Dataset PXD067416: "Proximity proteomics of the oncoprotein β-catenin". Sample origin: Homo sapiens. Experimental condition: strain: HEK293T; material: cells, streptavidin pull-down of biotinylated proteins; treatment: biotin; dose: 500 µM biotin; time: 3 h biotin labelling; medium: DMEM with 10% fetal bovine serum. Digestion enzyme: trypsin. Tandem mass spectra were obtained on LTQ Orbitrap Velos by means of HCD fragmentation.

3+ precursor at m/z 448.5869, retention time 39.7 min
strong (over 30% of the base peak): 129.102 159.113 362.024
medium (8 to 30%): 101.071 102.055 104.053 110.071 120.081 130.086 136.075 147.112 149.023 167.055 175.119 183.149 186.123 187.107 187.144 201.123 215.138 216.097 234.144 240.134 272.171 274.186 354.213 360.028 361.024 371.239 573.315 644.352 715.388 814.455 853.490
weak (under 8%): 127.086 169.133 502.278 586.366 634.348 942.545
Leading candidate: SVSQKVAAAMPVR [0.99]
Mods: none | Chemical formula: C57H102N18O17S | Calculated monoisotopic mass: 1342.7391 Da | Precursor error: -0.2 ppm | Cleavages seen: 10 of 12 | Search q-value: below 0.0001 | From protein: SNW domain-containing protein 1 (SNW1, Q13573) | Residues: 154-166 | Precursor neutral mass: 1342.739 Da | Order not shown by the fragments: S1-V2, S3-Q4
Fragment matches:
159.113  a2
175.119  y1
371.239  y3
715.388  y7
187.107  b2
104.053  M immonium
814.455  y8
573.315  y5
644.352  y6
101.071  Q immonium
274.186  y2
354.213  y3-17
186.123  y3^2
502.278  y4
942.545  y9